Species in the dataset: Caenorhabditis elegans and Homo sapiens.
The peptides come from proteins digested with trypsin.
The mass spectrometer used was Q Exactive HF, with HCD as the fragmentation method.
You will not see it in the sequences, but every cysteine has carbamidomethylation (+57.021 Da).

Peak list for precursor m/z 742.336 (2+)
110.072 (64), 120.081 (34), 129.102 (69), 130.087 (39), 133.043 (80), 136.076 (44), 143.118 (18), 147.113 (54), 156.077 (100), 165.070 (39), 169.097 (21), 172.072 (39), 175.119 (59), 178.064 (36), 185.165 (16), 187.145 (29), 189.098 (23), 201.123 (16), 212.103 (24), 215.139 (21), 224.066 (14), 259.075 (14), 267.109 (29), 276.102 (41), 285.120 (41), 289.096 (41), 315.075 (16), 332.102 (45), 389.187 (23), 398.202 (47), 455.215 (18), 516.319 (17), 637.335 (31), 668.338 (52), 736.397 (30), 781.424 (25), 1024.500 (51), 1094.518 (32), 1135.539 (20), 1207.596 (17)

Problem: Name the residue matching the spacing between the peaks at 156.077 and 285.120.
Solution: The gap equals 129.043 and corresponds to glutamate (E), which has a residue mass of 129.043.

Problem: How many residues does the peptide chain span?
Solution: Peptide length = 14 residues.

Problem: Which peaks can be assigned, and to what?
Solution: 156.08 is y1 +H, 285.12 is y2 +E, 398.20 is y3 +L, 668.34 is y6 +GNV, 781.42 is y7 +I, 1024.50 is y10 +GGE, 172.07 is b2 +GN, 332.10 is b3 +C, 267.11 is y2-H2O, 1135.54 is y11-NH3, 315.08 is b3-NH3, 110.07 is immonium H, 133.04 is immonium C(cam)

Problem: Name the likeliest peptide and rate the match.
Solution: {"GNCQGGEIGNVLEH": "99%"}